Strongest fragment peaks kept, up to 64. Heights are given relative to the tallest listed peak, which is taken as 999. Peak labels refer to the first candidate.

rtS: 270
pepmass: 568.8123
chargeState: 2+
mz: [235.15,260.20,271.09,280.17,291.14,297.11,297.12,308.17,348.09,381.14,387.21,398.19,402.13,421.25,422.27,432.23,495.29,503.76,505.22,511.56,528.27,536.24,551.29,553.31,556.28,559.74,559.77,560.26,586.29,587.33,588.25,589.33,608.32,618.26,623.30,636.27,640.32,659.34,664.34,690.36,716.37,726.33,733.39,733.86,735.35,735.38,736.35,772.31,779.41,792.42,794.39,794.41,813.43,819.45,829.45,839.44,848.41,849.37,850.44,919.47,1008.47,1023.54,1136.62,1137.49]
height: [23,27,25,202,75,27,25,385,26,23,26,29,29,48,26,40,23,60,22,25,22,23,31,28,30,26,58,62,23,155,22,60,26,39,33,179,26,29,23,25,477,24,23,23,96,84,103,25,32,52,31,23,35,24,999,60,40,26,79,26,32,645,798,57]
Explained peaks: 587.33 y(5), 716.37 y(6) +E, 829.45 y(7) +L, 1023.54 y(8) +H[+57.0215], 308.17 b(2) +LH[+57.0215], 421.25 b(3) +L, 735.38 b(6) +EGQ, 432.23 b(7)++ +Q, 503.76 y(8)-NH3++, 280.17 a(2), 1136.62 precursor
Likeliest peptide: LH[+57.0215]LEGQQVR (probable)
Modified residues: carbamidomethylation on H2
Theoretical neutral mass: 1135.6098 Da
Explained intensity: 66%
Cleavages seen: 6 of 8
Source protein: Unconventional myosin-XVIIIa (Myo18a, Q9JMH9)
Protein's organism: Mus musculus
Order taken from the database: G5-Q6, V8-R9

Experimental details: Sample origin: Mus musculus. The proteins had been digested by trypsin.